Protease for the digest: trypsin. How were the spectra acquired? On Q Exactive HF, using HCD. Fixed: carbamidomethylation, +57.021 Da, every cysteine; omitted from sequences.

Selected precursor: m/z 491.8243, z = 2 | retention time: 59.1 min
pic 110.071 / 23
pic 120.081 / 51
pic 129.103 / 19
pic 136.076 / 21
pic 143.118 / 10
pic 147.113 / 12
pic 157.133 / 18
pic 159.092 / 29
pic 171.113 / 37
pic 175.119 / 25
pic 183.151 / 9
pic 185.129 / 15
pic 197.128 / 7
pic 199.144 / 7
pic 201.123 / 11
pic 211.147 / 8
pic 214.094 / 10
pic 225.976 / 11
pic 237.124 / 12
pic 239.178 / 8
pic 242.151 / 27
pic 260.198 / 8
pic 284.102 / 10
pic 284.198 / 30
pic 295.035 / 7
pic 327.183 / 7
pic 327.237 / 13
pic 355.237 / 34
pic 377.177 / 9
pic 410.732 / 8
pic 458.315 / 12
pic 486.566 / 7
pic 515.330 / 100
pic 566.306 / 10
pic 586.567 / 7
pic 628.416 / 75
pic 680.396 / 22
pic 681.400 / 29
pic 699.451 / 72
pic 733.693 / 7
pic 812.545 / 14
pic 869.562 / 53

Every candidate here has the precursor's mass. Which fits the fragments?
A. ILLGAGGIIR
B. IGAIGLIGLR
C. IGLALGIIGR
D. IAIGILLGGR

C
Matched b and y ions: 4 for A, 8 for B, 10 for C and 6 for D.

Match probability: 99%
Labelled peaks: {"a2+": 143.118, "internal LA-CO": 157.133, "b2+": 171.113, "y1+": 175.119, "internal LA": 185.129, "internal GLA": 242.151, "b3+": 284.198, "a4+": 327.237, "b4+": 355.237, "y4+": 458.315, "y5+": 515.330, "y6+": 628.416, "y7+": 699.451, "y8+": 812.545, "y9+": 869.562}